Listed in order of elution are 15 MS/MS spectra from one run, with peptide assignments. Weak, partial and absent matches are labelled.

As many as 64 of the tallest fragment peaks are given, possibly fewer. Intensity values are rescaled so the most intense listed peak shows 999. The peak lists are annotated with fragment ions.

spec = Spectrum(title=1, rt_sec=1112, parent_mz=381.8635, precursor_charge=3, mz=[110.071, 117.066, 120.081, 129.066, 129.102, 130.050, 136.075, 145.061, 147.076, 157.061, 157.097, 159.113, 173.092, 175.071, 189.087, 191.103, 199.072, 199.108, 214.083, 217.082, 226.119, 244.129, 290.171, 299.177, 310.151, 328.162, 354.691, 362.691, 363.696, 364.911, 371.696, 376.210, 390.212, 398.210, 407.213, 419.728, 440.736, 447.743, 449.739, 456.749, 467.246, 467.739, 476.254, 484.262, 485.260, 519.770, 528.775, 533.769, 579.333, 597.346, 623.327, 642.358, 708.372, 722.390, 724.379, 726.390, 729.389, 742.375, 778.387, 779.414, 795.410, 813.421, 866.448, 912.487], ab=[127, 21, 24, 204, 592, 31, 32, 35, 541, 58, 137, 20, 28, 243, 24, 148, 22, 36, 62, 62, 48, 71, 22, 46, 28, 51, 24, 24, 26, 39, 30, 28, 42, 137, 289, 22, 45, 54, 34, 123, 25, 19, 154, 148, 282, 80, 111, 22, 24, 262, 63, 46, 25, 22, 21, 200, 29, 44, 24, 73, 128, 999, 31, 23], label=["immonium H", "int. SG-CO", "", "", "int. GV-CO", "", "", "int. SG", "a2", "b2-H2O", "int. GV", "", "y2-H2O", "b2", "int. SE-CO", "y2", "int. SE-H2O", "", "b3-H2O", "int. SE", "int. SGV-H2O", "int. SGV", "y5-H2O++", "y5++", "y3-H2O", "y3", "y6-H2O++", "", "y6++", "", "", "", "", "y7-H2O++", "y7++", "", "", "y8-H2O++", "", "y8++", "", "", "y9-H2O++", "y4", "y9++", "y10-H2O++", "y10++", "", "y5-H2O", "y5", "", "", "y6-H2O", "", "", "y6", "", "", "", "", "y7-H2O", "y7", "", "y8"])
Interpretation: SSGVSEIRHTA
Posterior probability: 0.99
Other contenders: n/a
From protein: Heat shock protein beta-1 (HSPB1, P04792)
Position in protein: 82-92
Neutral mass: 1142.569 Da
Order not shown by the fragments: T10-A11

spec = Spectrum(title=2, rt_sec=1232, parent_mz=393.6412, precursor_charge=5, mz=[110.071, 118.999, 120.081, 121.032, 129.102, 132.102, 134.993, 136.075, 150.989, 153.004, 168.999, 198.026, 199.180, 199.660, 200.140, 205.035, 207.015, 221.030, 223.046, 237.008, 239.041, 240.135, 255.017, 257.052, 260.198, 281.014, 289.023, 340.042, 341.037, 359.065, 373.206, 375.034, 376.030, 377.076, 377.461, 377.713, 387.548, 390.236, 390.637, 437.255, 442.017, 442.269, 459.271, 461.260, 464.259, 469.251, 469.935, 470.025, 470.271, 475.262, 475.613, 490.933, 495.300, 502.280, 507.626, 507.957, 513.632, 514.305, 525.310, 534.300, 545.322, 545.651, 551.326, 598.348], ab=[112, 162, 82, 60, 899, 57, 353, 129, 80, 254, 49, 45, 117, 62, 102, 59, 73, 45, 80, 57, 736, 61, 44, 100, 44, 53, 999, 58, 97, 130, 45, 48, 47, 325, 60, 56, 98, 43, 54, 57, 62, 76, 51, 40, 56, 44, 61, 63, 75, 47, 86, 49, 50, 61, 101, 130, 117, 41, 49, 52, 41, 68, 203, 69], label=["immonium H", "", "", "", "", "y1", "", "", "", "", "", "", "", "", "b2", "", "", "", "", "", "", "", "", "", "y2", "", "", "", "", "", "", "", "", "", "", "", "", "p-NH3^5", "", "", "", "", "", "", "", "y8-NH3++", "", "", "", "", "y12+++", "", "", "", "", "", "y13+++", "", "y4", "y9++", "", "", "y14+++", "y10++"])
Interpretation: AKIINTKKLSARDHQKL
Posterior probability: 0.90
Other contenders: n/a
Neutral mass: 1963.170 Da
Order not shown by the fragments: A1-K2, T6-K7, L9-D13, H14-Q15

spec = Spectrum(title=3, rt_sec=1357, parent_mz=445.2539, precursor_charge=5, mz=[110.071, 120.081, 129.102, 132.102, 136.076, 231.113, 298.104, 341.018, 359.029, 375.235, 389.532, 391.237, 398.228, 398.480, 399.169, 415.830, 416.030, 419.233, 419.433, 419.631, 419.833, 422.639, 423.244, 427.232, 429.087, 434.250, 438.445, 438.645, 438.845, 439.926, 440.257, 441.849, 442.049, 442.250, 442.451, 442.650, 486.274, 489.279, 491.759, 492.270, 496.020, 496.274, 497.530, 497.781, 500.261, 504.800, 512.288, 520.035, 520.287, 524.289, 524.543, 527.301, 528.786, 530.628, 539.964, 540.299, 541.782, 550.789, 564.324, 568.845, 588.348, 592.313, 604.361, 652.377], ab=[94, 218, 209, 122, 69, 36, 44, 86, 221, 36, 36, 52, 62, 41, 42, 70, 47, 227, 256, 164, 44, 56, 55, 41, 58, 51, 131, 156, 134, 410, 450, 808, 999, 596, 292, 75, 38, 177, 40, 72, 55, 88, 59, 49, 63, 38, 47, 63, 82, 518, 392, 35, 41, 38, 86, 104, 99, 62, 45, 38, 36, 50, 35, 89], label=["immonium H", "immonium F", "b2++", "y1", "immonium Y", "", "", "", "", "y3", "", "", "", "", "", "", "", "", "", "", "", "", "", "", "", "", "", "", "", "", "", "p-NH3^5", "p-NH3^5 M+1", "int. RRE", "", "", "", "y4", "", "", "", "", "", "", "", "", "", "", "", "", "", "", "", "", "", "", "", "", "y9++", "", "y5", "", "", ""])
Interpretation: KKYRREAYHRVFVNRSL
Posterior probability: 0.90
Other contenders: n/a
From protein: Cytosolic purine 5'-nucleotidase (NT5C2, P49902)
Position in protein: 25-41
Neutral mass: 2221.233 Da
Order not shown by the fragments: Y3-Y8, H9-F12, R15-S16

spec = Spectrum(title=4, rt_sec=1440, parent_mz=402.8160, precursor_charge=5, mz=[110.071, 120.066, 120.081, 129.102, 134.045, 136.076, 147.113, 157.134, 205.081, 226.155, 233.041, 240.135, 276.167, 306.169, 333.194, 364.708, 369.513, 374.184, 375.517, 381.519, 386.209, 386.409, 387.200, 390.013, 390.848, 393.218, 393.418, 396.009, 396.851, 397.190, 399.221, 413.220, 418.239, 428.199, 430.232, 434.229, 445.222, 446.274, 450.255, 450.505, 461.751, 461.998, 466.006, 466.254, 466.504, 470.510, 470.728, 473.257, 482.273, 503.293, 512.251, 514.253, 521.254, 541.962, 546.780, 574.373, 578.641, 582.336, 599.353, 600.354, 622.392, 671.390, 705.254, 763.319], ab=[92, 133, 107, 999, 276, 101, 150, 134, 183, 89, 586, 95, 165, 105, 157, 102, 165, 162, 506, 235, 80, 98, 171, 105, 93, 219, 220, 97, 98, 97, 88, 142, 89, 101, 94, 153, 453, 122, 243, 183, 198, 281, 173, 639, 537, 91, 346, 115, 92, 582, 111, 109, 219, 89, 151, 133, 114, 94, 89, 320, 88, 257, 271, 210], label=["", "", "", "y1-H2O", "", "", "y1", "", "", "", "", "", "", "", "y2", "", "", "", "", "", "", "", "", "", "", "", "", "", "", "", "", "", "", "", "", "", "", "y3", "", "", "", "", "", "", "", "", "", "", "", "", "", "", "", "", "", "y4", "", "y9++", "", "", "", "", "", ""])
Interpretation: MQKDSEKNM(ox)SIKKLWK
Posterior probability: 0.90
Other contenders: n/a
From protein: 26S proteasome regulatory subunit 8 (PSMC5, P62195)
Position in protein: 391-406
Neutral mass: 2009.044 Da
Order not shown by the fragments: M1-K7, N8-K12

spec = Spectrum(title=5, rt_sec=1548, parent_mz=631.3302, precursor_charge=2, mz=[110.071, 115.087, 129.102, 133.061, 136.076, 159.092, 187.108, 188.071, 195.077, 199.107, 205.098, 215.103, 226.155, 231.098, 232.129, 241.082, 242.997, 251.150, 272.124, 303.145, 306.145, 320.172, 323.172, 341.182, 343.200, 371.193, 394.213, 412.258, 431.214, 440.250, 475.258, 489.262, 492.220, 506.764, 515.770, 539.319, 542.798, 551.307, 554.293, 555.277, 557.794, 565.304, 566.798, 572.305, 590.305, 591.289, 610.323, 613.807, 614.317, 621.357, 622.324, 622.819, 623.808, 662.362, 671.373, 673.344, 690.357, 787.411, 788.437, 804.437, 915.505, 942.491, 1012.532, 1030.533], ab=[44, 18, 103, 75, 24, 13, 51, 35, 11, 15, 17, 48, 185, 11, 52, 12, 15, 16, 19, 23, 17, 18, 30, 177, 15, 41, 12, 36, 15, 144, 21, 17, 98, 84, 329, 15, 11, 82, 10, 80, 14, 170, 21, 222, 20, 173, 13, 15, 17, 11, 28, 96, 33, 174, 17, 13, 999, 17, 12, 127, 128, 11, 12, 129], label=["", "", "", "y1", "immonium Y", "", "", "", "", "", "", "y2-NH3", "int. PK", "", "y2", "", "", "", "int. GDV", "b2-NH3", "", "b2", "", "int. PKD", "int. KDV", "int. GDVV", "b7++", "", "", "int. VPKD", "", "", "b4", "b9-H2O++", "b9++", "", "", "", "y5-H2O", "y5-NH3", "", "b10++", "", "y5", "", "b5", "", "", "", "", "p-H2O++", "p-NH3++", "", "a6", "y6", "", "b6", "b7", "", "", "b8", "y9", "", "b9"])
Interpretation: YRGDVVPKDVN
Posterior probability: 0.99
Other contenders: n/a
Neutral mass: 1260.646 Da
Order not shown by the fragments: Y1-R2, G3-D4

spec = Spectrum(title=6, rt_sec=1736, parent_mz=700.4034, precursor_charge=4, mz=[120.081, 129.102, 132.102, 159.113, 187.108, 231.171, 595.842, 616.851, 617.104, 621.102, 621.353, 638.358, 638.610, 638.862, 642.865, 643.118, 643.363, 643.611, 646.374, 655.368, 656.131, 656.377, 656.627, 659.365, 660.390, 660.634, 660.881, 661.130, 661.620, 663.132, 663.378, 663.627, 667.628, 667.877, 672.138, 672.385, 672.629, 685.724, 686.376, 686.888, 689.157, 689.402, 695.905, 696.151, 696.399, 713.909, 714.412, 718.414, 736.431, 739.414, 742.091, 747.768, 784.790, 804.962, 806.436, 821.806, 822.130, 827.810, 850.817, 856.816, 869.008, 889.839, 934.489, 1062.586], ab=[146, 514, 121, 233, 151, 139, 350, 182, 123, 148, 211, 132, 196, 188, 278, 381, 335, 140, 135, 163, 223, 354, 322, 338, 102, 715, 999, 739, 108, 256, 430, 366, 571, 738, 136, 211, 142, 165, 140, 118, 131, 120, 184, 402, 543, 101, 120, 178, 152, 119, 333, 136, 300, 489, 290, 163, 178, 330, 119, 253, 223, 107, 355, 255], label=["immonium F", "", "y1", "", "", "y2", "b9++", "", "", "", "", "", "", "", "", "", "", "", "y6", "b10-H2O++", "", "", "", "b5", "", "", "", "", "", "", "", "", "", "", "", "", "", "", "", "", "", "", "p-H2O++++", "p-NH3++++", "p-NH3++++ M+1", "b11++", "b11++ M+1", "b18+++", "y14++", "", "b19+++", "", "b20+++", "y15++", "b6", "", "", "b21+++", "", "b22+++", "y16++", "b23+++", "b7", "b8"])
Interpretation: NRQFLFQKKHVGRSKAQVAKESVL
Posterior probability: 0.99
Other contenders: n/a
From protein: SUMO-activating enzyme subunit 2 (UBA2, Q9UBT2)
Position in protein: 58-81
Neutral mass: 2797.584 Da
Order not shown by the fragments: N1-L5, G12-V18

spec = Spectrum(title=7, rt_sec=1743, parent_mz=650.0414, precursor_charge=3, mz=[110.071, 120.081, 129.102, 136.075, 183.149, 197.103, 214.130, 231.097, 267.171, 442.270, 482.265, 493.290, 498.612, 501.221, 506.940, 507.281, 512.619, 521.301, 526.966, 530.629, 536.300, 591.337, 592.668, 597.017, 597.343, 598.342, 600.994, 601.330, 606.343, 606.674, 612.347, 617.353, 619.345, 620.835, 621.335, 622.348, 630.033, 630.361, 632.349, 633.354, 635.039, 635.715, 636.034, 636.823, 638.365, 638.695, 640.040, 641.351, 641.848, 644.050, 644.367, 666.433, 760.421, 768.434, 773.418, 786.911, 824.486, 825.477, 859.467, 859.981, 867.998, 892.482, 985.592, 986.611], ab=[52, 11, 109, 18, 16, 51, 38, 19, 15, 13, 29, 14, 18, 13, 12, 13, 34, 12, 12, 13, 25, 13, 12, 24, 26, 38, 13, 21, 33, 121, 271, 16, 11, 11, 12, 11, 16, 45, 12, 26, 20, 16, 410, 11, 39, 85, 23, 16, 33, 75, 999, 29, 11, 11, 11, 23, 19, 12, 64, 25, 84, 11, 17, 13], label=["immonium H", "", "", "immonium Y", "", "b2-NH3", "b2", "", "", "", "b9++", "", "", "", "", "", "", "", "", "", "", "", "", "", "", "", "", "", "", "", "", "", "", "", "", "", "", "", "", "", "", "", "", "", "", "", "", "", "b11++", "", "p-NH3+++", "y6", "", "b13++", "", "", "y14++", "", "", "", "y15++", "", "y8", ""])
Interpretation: GRSAHQVARYRPRAPII
Posterior probability: 0.90
Other contenders: n/a
From protein: Pyruvate kinase PKM (PKM, P14618)
Position in protein: 435-451
Neutral mass: 1947.102 Da
Order not shown by the fragments: G1-R2, A4-R9, Y10-R11, P12-R13, A14-I17

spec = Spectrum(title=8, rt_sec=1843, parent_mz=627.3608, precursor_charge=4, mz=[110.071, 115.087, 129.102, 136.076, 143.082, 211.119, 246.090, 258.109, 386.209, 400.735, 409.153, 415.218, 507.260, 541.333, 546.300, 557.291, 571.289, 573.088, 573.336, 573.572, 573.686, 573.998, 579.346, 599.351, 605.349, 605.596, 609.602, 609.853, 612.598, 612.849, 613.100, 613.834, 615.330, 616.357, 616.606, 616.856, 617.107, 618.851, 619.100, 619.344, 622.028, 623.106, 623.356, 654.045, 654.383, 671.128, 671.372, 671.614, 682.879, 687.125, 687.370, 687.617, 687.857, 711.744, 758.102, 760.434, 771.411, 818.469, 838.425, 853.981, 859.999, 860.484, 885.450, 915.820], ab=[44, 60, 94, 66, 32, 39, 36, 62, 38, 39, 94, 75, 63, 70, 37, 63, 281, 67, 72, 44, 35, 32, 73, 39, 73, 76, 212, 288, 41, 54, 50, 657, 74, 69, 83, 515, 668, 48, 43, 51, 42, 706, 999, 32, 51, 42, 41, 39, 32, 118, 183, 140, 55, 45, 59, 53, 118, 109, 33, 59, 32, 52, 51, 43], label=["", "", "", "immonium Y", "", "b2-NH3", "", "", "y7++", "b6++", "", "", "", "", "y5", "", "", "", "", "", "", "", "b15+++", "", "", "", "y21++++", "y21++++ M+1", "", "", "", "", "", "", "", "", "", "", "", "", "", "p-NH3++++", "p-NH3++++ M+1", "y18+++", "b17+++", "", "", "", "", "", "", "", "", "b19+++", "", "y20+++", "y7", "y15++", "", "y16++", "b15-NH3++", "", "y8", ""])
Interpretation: ARYRPRAPIIAVTRNPQTARQA
Posterior probability: 0.90
Other contenders: n/a
From protein: Pyruvate kinase PKM (PKM, P14618)
Position in protein: 442-463
Neutral mass: 2505.414 Da
Order not shown by the fragments: Y3-R4, P5-R6, P8-R14, P16-Q17, T18-A19, R20-A22

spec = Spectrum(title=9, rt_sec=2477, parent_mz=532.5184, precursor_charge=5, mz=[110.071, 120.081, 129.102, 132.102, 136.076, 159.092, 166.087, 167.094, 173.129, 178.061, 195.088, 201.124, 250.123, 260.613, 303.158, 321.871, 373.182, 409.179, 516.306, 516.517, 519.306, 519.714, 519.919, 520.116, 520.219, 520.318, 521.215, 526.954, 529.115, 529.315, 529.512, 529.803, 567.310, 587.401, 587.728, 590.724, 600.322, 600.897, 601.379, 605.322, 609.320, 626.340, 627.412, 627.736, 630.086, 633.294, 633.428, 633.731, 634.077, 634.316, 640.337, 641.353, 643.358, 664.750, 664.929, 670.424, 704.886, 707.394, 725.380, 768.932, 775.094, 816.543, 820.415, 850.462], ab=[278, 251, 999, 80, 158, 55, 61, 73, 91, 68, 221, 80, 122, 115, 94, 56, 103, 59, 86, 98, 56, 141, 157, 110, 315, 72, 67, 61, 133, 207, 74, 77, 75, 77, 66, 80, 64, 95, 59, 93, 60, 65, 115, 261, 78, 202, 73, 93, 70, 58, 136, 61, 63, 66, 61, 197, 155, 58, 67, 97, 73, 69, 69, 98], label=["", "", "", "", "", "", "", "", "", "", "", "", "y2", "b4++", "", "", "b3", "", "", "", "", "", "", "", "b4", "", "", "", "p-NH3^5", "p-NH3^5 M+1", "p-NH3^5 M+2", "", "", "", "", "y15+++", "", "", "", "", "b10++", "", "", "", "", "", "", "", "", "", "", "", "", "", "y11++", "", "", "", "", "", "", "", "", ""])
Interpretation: SREM(ox)LQQSKILKVIRKNLVKKC
Posterior probability: 0.45
Other contenders: SREM(ox)LQQSKILKVIRKNIVKKC (prob. 0.45)
Mass alone cannot separate the I and L versions.
Neutral mass: 2657.556 Da

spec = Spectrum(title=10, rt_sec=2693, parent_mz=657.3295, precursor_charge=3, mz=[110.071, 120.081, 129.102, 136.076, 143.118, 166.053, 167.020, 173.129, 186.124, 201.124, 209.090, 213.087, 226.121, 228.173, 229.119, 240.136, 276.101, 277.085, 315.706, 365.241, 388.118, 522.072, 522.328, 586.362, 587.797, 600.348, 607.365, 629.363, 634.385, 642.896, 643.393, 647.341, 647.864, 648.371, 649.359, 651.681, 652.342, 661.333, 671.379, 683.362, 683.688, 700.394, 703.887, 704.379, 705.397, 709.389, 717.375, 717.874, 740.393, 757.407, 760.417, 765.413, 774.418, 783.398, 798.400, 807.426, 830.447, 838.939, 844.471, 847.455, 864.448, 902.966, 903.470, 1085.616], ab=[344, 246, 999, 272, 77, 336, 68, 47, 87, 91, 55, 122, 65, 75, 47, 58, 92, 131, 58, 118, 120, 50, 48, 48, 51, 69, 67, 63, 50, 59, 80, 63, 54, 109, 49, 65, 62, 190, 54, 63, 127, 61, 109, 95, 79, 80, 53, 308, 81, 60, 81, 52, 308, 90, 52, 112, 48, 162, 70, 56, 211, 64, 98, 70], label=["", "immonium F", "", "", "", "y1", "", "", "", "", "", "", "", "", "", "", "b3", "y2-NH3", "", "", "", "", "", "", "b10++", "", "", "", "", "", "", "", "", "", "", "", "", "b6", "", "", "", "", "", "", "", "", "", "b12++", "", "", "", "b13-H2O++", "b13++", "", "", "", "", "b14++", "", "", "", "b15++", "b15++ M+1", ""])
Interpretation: GSMEKKERVEFILEQM(ox)
Posterior probability: 0.90
Other contenders: n/a
From protein: 26S proteasome non-ATPase regulatory subunit 12 (PSMD12, O00232)
Position in protein: 175-190
Neutral mass: 1968.967 Da
Order not shown by the fragments: G1-M3, E4-K6, E7-E10, F11-I12

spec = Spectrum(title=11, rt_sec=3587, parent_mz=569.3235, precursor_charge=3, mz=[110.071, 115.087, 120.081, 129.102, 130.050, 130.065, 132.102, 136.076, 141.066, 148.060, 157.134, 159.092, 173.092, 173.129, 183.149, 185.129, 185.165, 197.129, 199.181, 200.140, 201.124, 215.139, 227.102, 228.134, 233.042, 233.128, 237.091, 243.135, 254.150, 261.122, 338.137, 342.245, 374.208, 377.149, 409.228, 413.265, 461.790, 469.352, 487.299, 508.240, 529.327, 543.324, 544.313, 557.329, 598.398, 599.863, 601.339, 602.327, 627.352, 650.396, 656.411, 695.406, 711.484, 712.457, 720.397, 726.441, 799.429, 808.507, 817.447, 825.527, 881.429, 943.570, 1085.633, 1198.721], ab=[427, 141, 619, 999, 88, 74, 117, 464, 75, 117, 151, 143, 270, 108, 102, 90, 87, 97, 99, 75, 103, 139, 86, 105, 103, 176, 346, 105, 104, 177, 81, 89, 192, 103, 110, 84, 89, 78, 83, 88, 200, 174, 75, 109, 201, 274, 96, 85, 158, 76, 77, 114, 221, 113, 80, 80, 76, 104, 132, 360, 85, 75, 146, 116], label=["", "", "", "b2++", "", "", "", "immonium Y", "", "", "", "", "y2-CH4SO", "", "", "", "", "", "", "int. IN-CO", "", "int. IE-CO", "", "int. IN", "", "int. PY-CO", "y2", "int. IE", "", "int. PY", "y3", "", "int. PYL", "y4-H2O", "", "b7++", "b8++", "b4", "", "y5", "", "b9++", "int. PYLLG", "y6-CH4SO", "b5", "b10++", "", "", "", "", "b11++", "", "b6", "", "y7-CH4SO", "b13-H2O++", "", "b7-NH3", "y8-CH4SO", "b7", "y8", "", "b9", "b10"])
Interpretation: KKVIEINPYLLGTM(ox)A
Posterior probability: 0.99
Other contenders: n/a
From protein: Proteasome subunit beta type-5 (PSMB5, P28074)
Position in protein: 91-105
Neutral mass: 1704.949 Da
Order not shown by the fragments: V3-I4, M14-A15

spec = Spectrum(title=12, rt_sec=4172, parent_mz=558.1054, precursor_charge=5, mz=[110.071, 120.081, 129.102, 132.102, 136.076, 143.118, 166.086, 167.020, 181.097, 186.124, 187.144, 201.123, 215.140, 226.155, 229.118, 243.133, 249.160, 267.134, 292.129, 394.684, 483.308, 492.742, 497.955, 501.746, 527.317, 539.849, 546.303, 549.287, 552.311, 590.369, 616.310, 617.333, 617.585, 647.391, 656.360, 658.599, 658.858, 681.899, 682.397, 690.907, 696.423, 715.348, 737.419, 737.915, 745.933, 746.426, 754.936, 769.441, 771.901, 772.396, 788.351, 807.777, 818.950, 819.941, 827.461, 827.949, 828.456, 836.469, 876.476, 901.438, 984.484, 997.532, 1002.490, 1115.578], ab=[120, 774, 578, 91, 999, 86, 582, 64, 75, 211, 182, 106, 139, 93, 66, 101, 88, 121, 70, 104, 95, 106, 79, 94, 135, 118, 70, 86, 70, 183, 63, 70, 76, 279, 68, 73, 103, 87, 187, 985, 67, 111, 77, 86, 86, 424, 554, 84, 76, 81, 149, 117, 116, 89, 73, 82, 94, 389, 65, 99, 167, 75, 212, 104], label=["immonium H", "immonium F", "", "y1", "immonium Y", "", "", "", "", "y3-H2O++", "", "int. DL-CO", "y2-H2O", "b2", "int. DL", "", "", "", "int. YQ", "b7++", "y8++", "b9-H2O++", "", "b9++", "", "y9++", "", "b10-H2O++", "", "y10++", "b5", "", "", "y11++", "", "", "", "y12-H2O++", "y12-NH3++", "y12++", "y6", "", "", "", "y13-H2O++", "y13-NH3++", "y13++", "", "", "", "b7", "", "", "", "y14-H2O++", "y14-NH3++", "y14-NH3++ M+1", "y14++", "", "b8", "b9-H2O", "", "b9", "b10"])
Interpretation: PKFQDGDLTLYQSNTILRHLGRTL
Posterior probability: 0.99
Other contenders: n/a
From protein: Glutathione S-transferase P (GSTP1, P09211)
Position in protein: 54-77
Neutral mass: 2785.491 Da
Order not shown by the fragments: P1-K2, F3-D5, G6-D7, L17-R18, H19-T23

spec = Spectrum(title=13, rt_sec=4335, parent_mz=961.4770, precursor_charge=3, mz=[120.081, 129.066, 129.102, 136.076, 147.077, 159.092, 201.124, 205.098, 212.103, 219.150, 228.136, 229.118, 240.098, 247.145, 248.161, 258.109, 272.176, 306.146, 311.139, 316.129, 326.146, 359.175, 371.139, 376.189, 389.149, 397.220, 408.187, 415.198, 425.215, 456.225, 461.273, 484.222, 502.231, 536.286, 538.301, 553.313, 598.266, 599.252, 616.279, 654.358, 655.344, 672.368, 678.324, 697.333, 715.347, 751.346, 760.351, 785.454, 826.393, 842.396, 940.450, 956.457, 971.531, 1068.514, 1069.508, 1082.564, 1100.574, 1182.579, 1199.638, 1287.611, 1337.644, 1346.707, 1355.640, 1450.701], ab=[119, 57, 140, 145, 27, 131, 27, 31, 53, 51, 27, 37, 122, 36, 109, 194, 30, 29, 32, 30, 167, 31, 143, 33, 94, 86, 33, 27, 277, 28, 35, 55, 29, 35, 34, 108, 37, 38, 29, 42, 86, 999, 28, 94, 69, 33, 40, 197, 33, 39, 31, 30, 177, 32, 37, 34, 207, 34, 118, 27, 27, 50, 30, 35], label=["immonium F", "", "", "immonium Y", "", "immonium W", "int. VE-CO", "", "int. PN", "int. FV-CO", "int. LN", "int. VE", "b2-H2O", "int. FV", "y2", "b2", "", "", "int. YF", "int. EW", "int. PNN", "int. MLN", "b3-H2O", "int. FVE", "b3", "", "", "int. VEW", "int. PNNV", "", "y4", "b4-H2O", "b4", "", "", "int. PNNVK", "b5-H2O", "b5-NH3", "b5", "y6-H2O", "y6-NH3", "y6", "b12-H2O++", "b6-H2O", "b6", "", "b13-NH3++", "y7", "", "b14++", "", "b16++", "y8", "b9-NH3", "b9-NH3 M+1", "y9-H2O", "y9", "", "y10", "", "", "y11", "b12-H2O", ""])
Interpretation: EQMLNVQNKNSSYFVEWIPNNVKT
Posterior probability: 0.99
Other contenders: n/a
Neutral mass: 2881.409 Da
Order not shown by the fragments: E1-Q2, Q7-Y13, P19-N20, N21-V22, K23-T24

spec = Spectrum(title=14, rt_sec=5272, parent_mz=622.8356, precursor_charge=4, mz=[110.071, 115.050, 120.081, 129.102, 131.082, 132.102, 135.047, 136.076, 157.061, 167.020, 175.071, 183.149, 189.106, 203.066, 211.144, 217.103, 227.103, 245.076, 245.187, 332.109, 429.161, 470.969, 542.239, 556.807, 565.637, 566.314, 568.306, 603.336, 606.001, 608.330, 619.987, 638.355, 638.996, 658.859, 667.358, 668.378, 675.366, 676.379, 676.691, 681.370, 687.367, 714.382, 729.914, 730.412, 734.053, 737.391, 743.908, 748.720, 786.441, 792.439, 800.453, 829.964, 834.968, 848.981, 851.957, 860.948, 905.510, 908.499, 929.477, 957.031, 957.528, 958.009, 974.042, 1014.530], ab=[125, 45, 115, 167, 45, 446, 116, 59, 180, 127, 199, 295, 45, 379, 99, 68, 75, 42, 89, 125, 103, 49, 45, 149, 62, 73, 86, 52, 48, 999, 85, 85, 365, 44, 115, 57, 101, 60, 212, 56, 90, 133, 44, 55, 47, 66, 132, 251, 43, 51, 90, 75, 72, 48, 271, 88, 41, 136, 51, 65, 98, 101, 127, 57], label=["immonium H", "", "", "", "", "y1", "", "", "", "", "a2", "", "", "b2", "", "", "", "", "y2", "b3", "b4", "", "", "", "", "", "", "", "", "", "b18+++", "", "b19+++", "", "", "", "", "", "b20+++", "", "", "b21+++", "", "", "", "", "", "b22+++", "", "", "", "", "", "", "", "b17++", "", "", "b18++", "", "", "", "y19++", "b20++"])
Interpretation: SDEPIPAKELERGVAGAHGLLCLL
Posterior probability: 0.90
Other contenders: n/a
From protein: Glyoxylate reductase/hydroxypyruvate reductase (GRHPR, Q9UBQ7)
Position in protein: 36-59
Neutral mass: 2487.313 Da
Order not shown by the fragments: S1-D2, P6-A17

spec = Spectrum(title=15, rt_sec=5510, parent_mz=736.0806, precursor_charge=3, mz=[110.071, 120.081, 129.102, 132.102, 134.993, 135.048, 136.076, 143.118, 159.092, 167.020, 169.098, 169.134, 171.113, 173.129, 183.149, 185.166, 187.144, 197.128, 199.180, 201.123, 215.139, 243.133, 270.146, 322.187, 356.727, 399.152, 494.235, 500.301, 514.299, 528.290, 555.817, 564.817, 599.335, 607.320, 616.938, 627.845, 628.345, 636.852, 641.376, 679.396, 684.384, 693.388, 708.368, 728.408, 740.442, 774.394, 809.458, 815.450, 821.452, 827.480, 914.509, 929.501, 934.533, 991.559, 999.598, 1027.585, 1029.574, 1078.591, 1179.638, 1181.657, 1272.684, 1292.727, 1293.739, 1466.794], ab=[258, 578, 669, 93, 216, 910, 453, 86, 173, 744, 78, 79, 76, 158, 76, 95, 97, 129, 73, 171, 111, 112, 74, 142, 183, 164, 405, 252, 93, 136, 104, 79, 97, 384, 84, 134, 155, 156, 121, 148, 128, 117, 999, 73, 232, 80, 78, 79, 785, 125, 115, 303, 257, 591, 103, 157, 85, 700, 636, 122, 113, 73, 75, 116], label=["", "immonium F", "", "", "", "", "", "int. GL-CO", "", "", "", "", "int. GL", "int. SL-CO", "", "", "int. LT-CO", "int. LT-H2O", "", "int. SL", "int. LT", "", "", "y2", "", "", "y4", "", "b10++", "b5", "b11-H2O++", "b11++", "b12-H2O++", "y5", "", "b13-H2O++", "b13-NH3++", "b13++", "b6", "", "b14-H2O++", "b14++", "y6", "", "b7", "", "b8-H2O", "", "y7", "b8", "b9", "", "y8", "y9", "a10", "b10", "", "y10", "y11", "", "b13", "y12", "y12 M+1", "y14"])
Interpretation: RAGKDLVSSLTSGLLTIGDRF
Posterior probability: 0.99
Other contenders: n/a
From protein: ATP-citrate synthase (ACLY, P53396)
Position in protein: 915-935
Neutral mass: 2205.220 Da
Order not shown by the fragments: R1-D5, G18-D19, R20-F21

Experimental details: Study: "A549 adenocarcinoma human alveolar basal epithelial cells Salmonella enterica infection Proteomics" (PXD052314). Organisms in this study: Escherichia coli and Homo sapiens. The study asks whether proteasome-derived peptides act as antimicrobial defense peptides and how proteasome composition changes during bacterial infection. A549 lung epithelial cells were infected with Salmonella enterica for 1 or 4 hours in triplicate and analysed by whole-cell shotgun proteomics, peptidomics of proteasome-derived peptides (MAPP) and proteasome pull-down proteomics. Enzyme field: none; sample not digested. Mass spectrometer: Orbitrap Exploris 480. Fragmentation method: HCD.